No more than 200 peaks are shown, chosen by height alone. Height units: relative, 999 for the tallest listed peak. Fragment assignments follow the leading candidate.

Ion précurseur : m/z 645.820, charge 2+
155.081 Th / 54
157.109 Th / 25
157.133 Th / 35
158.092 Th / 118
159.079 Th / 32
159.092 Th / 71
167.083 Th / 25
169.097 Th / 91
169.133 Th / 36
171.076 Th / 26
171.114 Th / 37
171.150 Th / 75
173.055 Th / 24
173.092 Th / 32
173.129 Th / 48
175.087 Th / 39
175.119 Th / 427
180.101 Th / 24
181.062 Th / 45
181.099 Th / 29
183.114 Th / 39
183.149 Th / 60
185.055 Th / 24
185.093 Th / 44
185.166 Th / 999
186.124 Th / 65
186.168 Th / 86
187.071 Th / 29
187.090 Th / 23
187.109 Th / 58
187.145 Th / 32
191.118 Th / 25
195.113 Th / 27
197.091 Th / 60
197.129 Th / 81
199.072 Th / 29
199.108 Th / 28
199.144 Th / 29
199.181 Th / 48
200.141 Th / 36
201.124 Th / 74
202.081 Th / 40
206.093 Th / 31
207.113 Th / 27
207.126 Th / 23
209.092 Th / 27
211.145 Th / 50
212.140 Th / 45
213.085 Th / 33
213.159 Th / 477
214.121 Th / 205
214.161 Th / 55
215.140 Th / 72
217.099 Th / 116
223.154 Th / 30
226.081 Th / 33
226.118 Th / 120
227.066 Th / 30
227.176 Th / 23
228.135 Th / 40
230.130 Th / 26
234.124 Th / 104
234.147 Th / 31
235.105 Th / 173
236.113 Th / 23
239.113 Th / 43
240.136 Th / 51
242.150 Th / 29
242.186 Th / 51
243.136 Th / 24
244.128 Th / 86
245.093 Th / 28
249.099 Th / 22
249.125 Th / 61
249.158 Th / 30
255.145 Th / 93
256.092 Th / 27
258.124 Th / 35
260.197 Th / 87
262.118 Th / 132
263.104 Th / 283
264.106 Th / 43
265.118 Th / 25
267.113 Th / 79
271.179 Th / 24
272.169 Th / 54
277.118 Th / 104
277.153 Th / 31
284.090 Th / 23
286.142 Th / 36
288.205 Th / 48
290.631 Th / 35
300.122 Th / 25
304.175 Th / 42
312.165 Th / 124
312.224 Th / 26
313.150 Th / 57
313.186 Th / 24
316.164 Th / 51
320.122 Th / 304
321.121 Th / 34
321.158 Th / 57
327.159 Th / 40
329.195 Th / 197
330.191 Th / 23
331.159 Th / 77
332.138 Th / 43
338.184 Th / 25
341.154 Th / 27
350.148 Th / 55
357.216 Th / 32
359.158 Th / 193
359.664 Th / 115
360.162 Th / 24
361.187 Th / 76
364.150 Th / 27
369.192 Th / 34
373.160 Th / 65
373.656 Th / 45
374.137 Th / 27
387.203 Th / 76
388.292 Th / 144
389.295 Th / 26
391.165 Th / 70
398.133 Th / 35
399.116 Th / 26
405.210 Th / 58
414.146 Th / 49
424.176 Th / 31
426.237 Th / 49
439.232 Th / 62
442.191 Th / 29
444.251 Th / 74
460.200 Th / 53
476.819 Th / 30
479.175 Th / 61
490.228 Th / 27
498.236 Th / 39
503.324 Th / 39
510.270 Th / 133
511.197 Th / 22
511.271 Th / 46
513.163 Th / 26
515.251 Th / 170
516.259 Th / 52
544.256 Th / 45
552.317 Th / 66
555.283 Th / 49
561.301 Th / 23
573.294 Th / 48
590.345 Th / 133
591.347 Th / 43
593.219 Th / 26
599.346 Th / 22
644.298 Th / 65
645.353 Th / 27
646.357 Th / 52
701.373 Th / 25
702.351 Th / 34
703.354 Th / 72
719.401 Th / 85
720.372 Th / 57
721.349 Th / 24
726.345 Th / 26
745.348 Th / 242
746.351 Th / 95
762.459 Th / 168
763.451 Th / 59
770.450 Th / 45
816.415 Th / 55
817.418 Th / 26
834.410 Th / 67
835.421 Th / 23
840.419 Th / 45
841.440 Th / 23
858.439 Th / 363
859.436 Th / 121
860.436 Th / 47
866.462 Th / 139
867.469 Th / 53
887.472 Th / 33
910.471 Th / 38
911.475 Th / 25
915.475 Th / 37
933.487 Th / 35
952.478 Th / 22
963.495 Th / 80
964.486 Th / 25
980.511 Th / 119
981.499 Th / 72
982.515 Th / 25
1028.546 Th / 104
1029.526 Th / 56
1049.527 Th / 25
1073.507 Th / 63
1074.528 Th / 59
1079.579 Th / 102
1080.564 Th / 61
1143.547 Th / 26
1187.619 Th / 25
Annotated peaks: 175.119 (y1 +R) | 272.169 (y2 +P) | 329.195 (y3 +G) | 515.251 (y5 +GE) | 745.348 (y7 +TE) | 858.439 (y8 +L) | 1028.546 (y10 +GI) | 1143.547 (y11 +D) | 263.104 (b2 +FD) | 320.122 (b3 +G) | 157.109 (y1-H2O) | 158.092 (y1-NH3) | 255.145 (y2-NH3) | 312.165 (y3-NH3) | 498.236 (y5-NH3) | 840.419 (y8-H2O) | 245.093 (b2-H2O) | 235.105 (a2) | 286.142 (internal DGI) | 264.106 (b2 M+1) | 516.259 (y5 M+1) | 746.351 (y7 M+1) | 859.436 (y8 M+1) | 860.436 (y8 M+2)
Proposed peptide: FDGILTEGEGPR 99%
PTMs: none; Theoretical neutral mass: 1289.6252 Da; Matched intensity: 24%; Bond coverage: 9 of 11; Source protein: ERO1-like protein alpha (ERO1A, Q96HE7); Protein's organism: Homo sapiens; Precursor neutral mass: 1289.625 Da
Probable co-eluting peptide: HEM[Oxidation]PPHIYAITDTAYR, 3+, precursor 644.31. Ions: 338.184 (y2) | 414.146 (b3) | 510.270 (y4) | 511.197 (b4) | 726.345 (y6)

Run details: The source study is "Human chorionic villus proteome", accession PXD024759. Source species: Homo sapiens. Recorded for this sample: material: chorionic villus. The protein sample was treated with trypsin for digestion. Measured on Q Exactive.